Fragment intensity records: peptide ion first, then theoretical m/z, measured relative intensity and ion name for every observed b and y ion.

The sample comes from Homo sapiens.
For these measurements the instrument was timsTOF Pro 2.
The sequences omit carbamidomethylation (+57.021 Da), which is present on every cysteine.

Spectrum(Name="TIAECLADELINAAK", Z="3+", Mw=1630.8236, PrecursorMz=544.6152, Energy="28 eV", peaks={215.139: (10.2, "b2"), 218.150: (23.2, "y2"), 286.176: (8.8, "b3"), 289.187: (13.4, "y3"), 379.724: (10.8, "y7++"), 403.230: (20.2, "y4"), 415.219: (7.3, "b4"), 472.756: (17.1, "y9++"), 516.314: (33.5, "y5"), 575.249: (18.7, "b5"), 609.313: (37.0, "y11++"), 629.398: (72.4, "y6"), 688.333: (18.0, "b6"), 709.353: (14.1, "y13++"), 758.441: (40.5, "y7"), 759.371: (14.8, "b7"), 873.468: (100.0, "y8"), 874.398: (13.3, "b8"), 944.505: (38.9, "y9"), 1003.440: (14.5, "b9"), 1057.589: (17.3, "y10"), 1116.524: (14.5, "b10"), 1217.620: (12.5, "y11")})

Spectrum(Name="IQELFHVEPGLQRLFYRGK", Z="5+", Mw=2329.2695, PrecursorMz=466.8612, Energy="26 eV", peaks={371.193: (30.5, "b3"), 534.309: (57.3, "y8++"), 590.851: (36.0, "y9++"), 619.362: (41.0, "y10++"), 667.888: (39.7, "y11++"), 670.367: (45.6, "y5"), 732.410: (100.0, "y12++"), 781.944: (41.0, "y13++"), 783.451: (36.8, "y6")})

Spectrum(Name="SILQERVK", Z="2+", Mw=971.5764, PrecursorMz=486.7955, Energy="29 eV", peaks={314.207: (34.5, "b3"), 402.282: (39.6, "y3"), 442.266: (35.3, "b4"), 531.325: (53.8, "y4"), 659.383: (100.0, "y5"), 727.410: (34.5, "b6"), 772.468: (71.6, "y6"), 826.478: (22.9, "b7"), 885.552: (25.1, "y7")})

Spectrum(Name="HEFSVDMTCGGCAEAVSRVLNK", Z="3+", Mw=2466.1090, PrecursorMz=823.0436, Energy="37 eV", peaks={267.109: (72.4, "b2"), 374.240: (62.8, "y3"), 414.177: (42.9, "b3"), 474.200: (78.9, "b8++"), 501.209: (45.5, "b4"), 600.278: (54.5, "b5"), 680.854: (54.5, "y13++"), 715.305: (61.5, "b6"), 716.441: (36.5, "y6"), 791.292: (68.6, "b14++"), 811.393: (73.1, "y15++"), 815.510: (62.2, "y7"), 846.345: (57.7, "b7"), 876.913: (73.1, "y16++"), 886.547: (55.1, "y8"), 934.427: (64.1, "y17++"), 947.393: (48.1, "b8"), 983.961: (60.3, "y18++"), 1015.589: (39.1, "y9"), 1027.477: (98.1, "y19++"), 1086.627: (89.7, "y10"), 1101.011: (100.0, "y20++"), 1103.988: (71.8, "b20++"), 1107.423: (16.7, "b9"), 1164.445: (31.4, "b10"), 1165.532: (59.0, "y21++"), 1221.466: (33.3, "b11"), 1246.657: (43.6, "y11")})

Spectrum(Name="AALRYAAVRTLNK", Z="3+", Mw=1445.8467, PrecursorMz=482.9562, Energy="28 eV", peaks={261.156: (31.7, "y2"), 412.267: (17.2, "b4"), 475.287: (12.6, "y4"), 486.791: (30.2, "b9++"), 518.301: (21.4, "y9++"), 537.314: (27.5, "b10++"), 575.330: (29.1, "b5"), 593.856: (18.7, "b11++"), 631.389: (12.6, "y5"), 646.367: (10.6, "b6"), 650.878: (100.0, "b12++"), 652.893: (51.6, "y11++"), 688.412: (22.5, "y12++"), 717.404: (29.7, "b7"), 801.494: (30.2, "y7"), 816.473: (7.9, "b8"), 872.531: (11.5, "y8"), 1035.595: (11.9, "y9"), 1073.621: (4.4, "b10")})